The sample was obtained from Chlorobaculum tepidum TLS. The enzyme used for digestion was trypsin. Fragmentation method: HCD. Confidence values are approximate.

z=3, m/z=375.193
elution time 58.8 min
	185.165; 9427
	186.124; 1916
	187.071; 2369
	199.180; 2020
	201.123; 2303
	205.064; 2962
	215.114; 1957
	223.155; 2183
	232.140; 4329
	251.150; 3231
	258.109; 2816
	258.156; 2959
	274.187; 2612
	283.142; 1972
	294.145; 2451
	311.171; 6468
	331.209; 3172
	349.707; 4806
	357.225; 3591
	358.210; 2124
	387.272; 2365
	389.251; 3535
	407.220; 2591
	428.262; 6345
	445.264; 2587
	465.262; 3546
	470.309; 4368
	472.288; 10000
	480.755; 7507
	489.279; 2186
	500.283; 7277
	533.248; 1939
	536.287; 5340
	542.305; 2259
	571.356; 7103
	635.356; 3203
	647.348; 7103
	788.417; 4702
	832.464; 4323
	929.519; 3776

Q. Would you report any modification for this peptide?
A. Nope.

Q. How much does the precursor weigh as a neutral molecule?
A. The m/z less the proton mass (1.00728), all multiplied by 3, is 1122.557 Da.

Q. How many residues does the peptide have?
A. 9 amino acid residues.

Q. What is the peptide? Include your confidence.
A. YFDRNPVGR (0.99)

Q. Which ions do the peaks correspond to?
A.
215.114 y2-NH3
232.140 y2
283.142 a2
311.171 int. NPV
331.209 y3
349.707 y6++
407.220 y7++
428.262 y4
480.755 y8++
533.248 int. FDRN
542.305 y5
Probably co-isolated: LGM[Oxidation]LHPGKGTNTVR, 4+, precursor 374.96. Ions: y2 274.187, y4 489.279, y6 647.348, y8 832.464, y9 929.519